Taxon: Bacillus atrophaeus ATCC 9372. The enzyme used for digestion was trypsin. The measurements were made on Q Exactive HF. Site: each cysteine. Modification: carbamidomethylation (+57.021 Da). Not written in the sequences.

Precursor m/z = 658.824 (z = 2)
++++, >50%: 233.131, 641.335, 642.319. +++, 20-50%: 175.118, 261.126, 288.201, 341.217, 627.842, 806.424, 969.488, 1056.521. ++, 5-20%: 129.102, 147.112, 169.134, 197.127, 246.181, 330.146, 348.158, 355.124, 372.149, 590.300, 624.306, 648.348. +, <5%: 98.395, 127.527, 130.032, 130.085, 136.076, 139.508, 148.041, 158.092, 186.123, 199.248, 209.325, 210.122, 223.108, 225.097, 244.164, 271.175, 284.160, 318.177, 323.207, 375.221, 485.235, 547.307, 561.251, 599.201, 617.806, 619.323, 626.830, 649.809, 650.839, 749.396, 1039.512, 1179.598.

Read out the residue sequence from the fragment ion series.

Converting the precursor at m/z 658.824 (2+) to neutral mass gives 1315.633 Da.

From the C-terminus, the y series, with water plus one proton (19.018) as its origin:
y1 147.112: +128.094 = K
y2 246.181: +99.069 = V
y3 375.221: +129.040 = E
y5 547.307: +172.086 = a gap consistent with A + T
y6 648.348: +101.041 = T
y7 749.396: +101.048 = T
y8 806.424: +57.028 = G
y9 969.488: +163.064 = Y
y10 1056.521: +87.033 = S
Remainder from the last y ion to MH+: 260.12 = a gap consistent with L/I + M(+15.99), or P + Y

b-ion series, N-terminus onward, starting at 1.007 (a proton):
b2 261.126: +260.119 = a gap consistent with L/I + M(+15.99), or P + Y
b3 348.158: +87.032 = S

Sequence with mass gaps: {260.119}SYGTT{172.086}EVK.

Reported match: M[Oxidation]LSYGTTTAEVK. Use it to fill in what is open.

260.119 Da is M[Oxidation]L, whose residues add up to 260.119.
172.086 Da is TA, whose residues add up to 172.085.
Whole peptide: calculated 1315.633 Da, measured 1315.633.

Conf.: confident
What each peak is: 147.11: y1, 246.18: y2, 375.22: y3, 547.31: y5, 648.35: y6, 749.40: y7, 806.42: y8, 969.49: y9, 1056.52: y10, 261.13: b2, 348.16: b3, 129.10: y1-H2O, 130.09: y1-NH3, 197.13: b2-CH4SO, 284.16: b3-CH4SO, 330.15: b3-H2O, 233.13: a2, 649.81: precursor-H2O²⁺, 136.08: immonium Y